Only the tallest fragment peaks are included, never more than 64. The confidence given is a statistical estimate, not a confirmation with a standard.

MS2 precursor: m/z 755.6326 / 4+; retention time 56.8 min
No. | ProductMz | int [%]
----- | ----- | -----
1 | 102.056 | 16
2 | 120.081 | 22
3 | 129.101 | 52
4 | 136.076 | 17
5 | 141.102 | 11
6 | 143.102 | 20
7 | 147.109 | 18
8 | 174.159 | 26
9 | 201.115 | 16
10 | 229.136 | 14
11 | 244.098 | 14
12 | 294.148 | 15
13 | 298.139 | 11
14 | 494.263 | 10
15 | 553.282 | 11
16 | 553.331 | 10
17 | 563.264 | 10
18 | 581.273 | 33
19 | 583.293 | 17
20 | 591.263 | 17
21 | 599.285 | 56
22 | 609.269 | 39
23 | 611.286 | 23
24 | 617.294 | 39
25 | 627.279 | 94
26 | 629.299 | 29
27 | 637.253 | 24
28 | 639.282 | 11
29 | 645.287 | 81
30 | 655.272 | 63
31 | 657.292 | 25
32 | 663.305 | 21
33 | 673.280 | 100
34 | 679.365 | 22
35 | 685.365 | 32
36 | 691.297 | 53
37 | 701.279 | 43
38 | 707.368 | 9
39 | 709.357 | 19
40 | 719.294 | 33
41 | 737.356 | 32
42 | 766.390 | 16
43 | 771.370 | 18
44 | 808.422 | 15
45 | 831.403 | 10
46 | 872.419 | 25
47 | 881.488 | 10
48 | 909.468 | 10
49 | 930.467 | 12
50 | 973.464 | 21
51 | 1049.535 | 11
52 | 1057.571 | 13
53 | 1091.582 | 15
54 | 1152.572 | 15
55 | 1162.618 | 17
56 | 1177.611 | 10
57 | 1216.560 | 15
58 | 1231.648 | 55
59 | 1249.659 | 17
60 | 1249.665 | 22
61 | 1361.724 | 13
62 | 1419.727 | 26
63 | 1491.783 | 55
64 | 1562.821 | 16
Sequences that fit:
  APEALFHPSVLSLEAAGIDQTTYNSIM[+15.9949]K [90%]
Monoisotopic mass: 3018.5008 Da
Mass error: +0.2 ppm
Matched intensity: 28%
Bonds covered: 13 of 27
Order not shown by the fragments: A1-E3, A4-H7, P8-V10, L13-E14, A16-I18, D19-Q20, Y23-N24, S25-I26, M27-K28
Fragment matches: [(102.056, "imm. E"), (120.081, "imm. F"), (129.101, "y1-H2O"), (136.076, "imm. Y"), (141.102, "a2"), (294.148, "y2"), (298.139, "b3"), (494.263, "y4"), (707.368, "y6-CH4SO"), (766.390, "b7"), (771.370, "y6"), (808.422, "b16-H2O^2+"), (872.419, "y7"), (909.468, "y8-CH4SO"), (973.464, "y8"), (1049.535, "b10"), (1162.618, "b11"), (1216.560, "y10"), (1231.648, "b12-H2O"), (1249.659, "b12"), (1491.783, "b14"), (1562.821, "b15")]

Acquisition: Proteolysis: trypsin.